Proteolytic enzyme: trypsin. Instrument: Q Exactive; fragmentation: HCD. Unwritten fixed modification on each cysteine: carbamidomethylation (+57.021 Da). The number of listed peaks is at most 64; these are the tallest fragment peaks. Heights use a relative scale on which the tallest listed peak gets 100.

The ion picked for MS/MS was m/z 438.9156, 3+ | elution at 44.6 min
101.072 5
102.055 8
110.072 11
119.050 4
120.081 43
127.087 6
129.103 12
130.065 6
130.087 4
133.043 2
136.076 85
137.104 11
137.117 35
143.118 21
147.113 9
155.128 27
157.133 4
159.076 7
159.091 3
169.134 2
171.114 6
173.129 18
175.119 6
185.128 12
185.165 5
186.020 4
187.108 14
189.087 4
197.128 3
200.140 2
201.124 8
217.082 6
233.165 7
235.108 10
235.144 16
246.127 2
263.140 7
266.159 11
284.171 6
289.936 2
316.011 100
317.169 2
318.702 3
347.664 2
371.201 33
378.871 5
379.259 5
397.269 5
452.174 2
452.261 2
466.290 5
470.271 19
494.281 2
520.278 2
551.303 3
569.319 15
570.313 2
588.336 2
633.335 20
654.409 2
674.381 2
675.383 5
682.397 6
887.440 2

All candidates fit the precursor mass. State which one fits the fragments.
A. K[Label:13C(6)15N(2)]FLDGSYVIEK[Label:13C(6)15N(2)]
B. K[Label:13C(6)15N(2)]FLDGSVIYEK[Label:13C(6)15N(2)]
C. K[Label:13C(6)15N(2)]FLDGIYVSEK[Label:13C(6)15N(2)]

The answer is C.

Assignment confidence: very strong, 99%
Labelled peaks: {"102.06": "immonium E", "120.08": "immonium F", "136.08": "immonium Y", "137.12": "y1-H2O", "143.12": "int. GI-CO", "155.13": "y1", "171.11": "int. GI", "187.11": "int. VS", "189.09": "int. SE-CO", "217.08": "int. SE", "235.14": "int. YV-CO", "263.14": "int. YV", "266.16": "y2-H2O", "284.17": "y2", "317.17": "y5^2+", "371.20": "y3", "379.26": "b3-H2O", "397.27": "b3", "452.26": "y4-H2O", "470.27": "y4", "494.28": "b4-H2O", "551.30": "b5-H2O", "569.32": "b5", "633.34": "y5", "654.41": "a6", "682.40": "b6"}